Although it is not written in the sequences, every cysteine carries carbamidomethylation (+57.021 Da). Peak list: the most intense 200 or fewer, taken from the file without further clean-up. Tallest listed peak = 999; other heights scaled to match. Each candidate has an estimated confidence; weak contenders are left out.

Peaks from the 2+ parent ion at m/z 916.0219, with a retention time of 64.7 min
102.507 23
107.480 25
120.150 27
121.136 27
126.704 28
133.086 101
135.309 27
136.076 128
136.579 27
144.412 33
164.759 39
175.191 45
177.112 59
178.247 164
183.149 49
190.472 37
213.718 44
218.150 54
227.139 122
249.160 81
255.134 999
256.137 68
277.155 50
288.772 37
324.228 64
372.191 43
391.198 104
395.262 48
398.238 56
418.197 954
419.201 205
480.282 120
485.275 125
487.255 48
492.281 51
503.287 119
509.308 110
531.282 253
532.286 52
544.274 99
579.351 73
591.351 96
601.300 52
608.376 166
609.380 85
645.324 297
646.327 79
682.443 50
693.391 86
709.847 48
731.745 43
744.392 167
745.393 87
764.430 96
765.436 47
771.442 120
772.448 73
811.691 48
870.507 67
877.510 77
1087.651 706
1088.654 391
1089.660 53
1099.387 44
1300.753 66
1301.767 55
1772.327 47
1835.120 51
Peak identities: y(2)+ 218.150 | y(4)+ 480.282 | y(5)+ 579.351 | y(6)+ 693.391 | y(7)+ 764.430 | y(8)+ 877.510 | y(10)+ 1087.651 | y(12)+ 1300.753 | b(2)+ 255.134 | b(3)+ 418.197 | b(4)+ 531.282 | b(5)+ 645.324 | b(6)+ 744.392 | a(2)+ 227.139 | a(4)+ 503.287 | internal-YI-CO 249.160 | internal-YI 277.155 | internal-PIL 324.228 | internal-YIN 391.198 | internal-PILA 395.262 | internal-LANV 398.238 | internal-PILAN 509.308 | internal-PILANV 608.376 | imm Y 136.076 | b(2)+ isotope 256.137 | b(3)+ isotope 419.201 | b(4)+ isotope 532.286 | internal-PILANV isotope 609.380 | b(5)+ isotope 646.327 | b(6)+ isotope 745.393 | y(7)+ isotope 765.436 | y(10)+ isotope 1088.654 | y(10)+ 2nd isotope 1089.660 | y(12)+ isotope 1301.767
Ranked matches:
#1 [Delta:H(2)C(2)]-LDYINVPILANVYVAK 0.90
Theoretical neutral mass: 1830.0291 Da
Cleavages seen: 11 of 15
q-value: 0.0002
Measured neutral mass: 1830.029 Da

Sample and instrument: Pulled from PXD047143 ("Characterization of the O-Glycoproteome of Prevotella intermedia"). Source organism: Prevotella intermedia ATCC 25611 = DSM 20706. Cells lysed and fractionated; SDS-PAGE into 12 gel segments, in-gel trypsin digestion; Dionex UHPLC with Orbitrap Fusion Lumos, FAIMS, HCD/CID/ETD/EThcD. The sample: strain: ATCC 25611. Protease used: trypsin. The peptides were measured on Orbitrap Fusion Lumos.